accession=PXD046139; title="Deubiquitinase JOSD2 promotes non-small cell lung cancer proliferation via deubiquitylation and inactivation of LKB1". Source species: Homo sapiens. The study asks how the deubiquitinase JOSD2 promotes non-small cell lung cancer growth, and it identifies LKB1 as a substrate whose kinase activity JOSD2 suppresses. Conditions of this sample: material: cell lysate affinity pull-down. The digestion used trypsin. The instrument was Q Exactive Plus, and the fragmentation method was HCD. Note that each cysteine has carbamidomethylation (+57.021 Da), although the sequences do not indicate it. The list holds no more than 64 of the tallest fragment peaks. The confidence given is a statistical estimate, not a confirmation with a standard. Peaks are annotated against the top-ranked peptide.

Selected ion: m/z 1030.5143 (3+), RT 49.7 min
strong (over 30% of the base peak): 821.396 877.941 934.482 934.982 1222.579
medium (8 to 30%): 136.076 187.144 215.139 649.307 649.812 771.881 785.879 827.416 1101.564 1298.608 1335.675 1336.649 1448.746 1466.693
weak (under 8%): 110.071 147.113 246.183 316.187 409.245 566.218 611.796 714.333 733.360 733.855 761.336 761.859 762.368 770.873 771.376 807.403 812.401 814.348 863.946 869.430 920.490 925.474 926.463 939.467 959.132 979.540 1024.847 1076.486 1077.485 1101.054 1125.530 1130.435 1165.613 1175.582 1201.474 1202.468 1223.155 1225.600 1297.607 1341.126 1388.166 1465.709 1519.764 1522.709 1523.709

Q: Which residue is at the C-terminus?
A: Lysine (K)

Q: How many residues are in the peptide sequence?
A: It has 29 residues.

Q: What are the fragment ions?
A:
mz,ion
110.071,imm. H
136.076,imm. Y
147.113,y1
187.144,a2
215.139,b2
246.183,y2
316.187,b3
409.245,y3
611.796,y12^2
761.336,b7
785.879,b14^2
812.401,b15-H2O^2
821.396,b15^2
869.430,b16-NH3^2
877.941,b16^2
925.474,b17-H2O^2
934.482,b17^2
934.982,b17^2 iso1
939.467,y9
959.132,y27^3
1024.847,parent-NH3^3
1101.054,y21^2
1101.564,y21^2 iso1
1125.530,y11
1175.582,b23^2
1222.579,y12
1335.675,y13
1341.126,b26^2
1448.746,y14
1519.764,y15

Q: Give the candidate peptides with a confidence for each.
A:
1. TLTSQDDKPLNYGHALLPGEGAAMAEYVK	0.99